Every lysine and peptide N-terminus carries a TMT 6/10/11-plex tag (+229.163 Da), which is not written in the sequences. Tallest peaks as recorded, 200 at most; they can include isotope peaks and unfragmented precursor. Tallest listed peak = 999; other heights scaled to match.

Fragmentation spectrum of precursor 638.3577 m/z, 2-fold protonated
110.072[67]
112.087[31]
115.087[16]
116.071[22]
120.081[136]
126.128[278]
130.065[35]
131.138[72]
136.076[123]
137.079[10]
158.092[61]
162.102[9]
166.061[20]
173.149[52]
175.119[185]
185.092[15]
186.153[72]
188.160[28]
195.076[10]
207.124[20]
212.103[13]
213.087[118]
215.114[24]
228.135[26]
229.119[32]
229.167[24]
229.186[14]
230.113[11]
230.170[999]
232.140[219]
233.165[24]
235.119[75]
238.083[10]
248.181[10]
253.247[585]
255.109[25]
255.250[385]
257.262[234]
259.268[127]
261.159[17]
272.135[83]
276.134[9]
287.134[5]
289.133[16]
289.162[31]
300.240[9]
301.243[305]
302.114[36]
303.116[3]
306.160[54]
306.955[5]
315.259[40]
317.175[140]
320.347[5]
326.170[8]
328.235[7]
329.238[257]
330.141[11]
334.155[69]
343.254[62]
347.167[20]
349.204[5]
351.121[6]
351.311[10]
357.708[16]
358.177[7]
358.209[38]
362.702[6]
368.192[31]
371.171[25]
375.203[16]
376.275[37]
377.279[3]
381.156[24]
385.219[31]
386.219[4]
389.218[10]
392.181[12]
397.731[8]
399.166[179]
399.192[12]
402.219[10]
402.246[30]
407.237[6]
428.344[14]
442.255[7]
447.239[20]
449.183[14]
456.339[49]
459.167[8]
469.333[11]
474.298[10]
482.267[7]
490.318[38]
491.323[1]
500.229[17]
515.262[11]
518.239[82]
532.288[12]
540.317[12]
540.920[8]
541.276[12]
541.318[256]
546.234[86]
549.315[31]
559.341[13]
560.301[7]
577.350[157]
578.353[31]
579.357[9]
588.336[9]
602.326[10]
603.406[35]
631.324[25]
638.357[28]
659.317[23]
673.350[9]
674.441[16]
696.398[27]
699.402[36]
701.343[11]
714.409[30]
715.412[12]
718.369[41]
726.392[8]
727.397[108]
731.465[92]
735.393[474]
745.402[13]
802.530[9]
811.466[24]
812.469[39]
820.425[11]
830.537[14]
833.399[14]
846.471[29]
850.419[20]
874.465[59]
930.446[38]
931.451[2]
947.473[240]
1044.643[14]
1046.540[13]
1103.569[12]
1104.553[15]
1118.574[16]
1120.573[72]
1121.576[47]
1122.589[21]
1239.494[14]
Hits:
- VPDWFLNR - 99%
Modified residues: only the fixed ones; Chemical formula: C58[13C]4H91N14[15N]O14; Error: +2.7 ppm; Share of listed intensity explained: 49%; Measured neutral mass: 1274.701 Da; Order taken from the database: none
Peak assignments:
imm. R-NH3 112.087
imm. F 120.081
reporter ion 126.128
reporter ion 131.138
y1-NH3 158.092
y1 175.119
intact tag 230.170
y2-NH3 272.135
y2 289.162
a1 301.243
b1 329.238
int FLN 375.203
y3-NH3 385.219
y3-NH3 isotope 386.219
int PDW 399.166
y3 402.246
int WFL 447.239
int DWF 449.183
y4-NH3 532.288
b3 541.318
int PDWF 546.234
y4 549.315
p(2+) 638.357
int PDWFL 659.317
a4 699.402
y5-NH3 718.369
b4 727.397
y5 735.393
y6-NH3 833.399
a5 846.471
y6 850.419
b5 874.465
y7-NH3 930.446
y7-NH3 isotope 931.451
y7 947.473
Apparently also in the isolation window: LLFAGVVDGR, 2+, precursor 638.39. Ions: y2 232.140, y3 347.167, b2 456.339, y6 602.326, b3 603.406, b4 674.441, b5 731.465, y8 820.425, b6 830.537

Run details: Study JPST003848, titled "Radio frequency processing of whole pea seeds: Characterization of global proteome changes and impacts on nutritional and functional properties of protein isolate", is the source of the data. The specimen is from Lathyrus oleraceus subsp. oleraceus. Enzyme: trypsin. Instrument | Q Exactive.